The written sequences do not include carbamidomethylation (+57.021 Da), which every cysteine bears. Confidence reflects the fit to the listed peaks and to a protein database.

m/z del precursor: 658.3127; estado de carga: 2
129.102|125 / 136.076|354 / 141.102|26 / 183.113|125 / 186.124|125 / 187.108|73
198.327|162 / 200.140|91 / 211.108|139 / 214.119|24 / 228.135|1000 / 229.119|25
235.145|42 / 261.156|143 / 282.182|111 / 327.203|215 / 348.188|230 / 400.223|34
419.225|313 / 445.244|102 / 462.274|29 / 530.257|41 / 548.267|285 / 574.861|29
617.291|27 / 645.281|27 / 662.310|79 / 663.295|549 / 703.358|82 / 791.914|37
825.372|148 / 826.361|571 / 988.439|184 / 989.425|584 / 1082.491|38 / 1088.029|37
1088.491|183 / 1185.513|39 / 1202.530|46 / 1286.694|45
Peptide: INVYYN[Deamidated]EASGGK
Estimated confidence: 98%
Mods: deamidation on N6
Chemical formula: C58H86N14O21
Precursor mass error: +1.3 ppm
Intensity explained: 79%
Cleavages seen: 9 of 11
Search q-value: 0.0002
Source protein: Tubulin beta chain (A0A3Q0KDZ1)
Observed mass: 1314.611 Da
Ions assigned: 129.102 y1-18, 136.076 immonium Y, 186.124 y2-18, 187.108 y2-17, 200.140 a2, 211.108 b2-17, 214.119 internal NV, 228.135 b2, 261.156 y3, 327.203 b3, 348.188 y4, 419.225 y5, 530.257 y6-18, 548.267 y6, 645.281 y7-18, 663.295 y7, 826.361 y8, 989.425 y9, 1088.491 y10, 1185.513 y11-17, 1202.530 y11

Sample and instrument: The sample under study is from Schistosoma mansoni. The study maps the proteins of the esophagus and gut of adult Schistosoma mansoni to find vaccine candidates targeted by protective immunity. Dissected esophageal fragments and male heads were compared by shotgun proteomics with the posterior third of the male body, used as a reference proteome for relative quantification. Conditions of this sample: material: esophageal fragment; time: adult, 45 days after mouse infection. Cleavage enzyme: trypsin.